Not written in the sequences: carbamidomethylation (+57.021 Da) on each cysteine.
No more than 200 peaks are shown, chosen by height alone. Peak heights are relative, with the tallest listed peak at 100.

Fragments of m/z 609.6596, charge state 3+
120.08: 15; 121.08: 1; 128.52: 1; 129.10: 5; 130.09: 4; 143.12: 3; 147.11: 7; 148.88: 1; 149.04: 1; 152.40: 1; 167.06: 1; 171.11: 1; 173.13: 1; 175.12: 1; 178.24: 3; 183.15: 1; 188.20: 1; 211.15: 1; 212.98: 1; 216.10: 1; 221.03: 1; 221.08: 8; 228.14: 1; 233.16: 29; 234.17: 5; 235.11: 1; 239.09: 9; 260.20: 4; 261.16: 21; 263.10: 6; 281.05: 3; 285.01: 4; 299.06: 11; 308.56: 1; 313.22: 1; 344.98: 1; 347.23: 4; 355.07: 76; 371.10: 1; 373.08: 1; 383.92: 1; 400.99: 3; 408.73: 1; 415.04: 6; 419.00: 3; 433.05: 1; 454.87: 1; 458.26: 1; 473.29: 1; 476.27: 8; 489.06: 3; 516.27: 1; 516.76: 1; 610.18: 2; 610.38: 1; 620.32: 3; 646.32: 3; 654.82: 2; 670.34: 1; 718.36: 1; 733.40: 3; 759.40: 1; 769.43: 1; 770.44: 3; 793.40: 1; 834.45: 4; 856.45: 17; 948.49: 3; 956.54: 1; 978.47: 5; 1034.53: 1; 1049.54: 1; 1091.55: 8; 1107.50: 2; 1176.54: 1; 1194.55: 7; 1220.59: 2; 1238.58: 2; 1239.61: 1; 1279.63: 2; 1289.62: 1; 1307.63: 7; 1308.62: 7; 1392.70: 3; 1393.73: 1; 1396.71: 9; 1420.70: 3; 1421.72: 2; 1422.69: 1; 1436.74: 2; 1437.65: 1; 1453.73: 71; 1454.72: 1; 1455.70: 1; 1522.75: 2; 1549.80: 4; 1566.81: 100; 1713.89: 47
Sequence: IFIGGLNYRTTDESLK
Posterior probability: 99%
Modifications: none
Intensity explained: 57%
Cleavages seen: 10 of 15
Precursor neutral mass: 1825.957 Da
Peaks accounted for: 1566.81 (y14), 1453.73 (y13), 1713.89 (y15), 233.16 (a2), 261.16 (b2), 120.08 (Imm-F), 1396.71 (y12), 476.27 (y4), 147.11 (y1), 234.17 (a2 isotope), 129.10 (y1-H2O), 1549.80 (y14-NH3), 347.23 (y3), 130.09 (y1-NH3), 260.20 (y2), 143.12 (int(IG-CO)), 793.40 (y7), 1454.72 (y13 isotope), 458.26 (y4-H2O), 171.11 (int(IG)), 228.14 (int(LN)), 121.08 (Imm-F isotope), 670.34 (y11^2), 718.36 (y13-H2O^2)

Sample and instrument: Species in the dataset: Spodoptera frugiperda and Trichoplusia ni. Digest: trypsin. Fragment m/z values are singly charged equivalents where a charge could be assigned, and as recorded otherwise.